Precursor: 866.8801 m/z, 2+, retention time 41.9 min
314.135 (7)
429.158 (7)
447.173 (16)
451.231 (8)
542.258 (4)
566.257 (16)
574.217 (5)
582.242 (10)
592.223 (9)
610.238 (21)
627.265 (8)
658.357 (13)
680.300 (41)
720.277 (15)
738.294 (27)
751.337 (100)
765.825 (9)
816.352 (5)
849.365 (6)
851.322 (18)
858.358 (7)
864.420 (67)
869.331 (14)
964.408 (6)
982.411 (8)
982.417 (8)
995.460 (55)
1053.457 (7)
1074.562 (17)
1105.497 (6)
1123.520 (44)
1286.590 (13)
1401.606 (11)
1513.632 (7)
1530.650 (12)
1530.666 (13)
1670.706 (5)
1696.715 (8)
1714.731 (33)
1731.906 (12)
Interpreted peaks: b3-H2O at 314.135, b4-H2O at 429.158, b4 at 447.173, y3 at 451.231, y4 at 566.257, a5 at 582.242, b5-H2O at 592.223, b5 at 610.238, y5 at 680.300, b6-H2O at 720.277, b6 at 738.294, y6 at 751.337, y12 2+ at 765.825, y13 2+ at 816.352, b7-H2O at 851.322, precursor-NH3 2+ at 858.358, y7 at 864.420, b7 at 869.331, b8-H2O at 964.408, b8 at 982.417, y8 at 995.460, b9 at 1053.457, y9-H2O at 1105.497, y9 at 1123.520, y10 at 1286.590, y11 at 1401.606, y12-NH3 at 1513.632, y12 at 1530.650
Possible identities:
1) TTEDYQMLANDFER	confident
PTMs: none | Molecular formula: C73H109N19O28S | Calculated monoisotopic mass: 1731.7410 Da | Precursor error: +2.7 ppm | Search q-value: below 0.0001 | Precursor neutral mass: 1731.746 Da

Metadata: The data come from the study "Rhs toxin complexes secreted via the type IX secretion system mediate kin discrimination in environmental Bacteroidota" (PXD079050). The sample originates from Chryseobacterium nematophagum. Recorded for this sample: material: culture supernatant (secreted proteins); genotype: wild type; time: overnight culture; extract: TCA precipitation. The proteins had been digested by trypsin. Instrument of acquisition: timsTOF HT.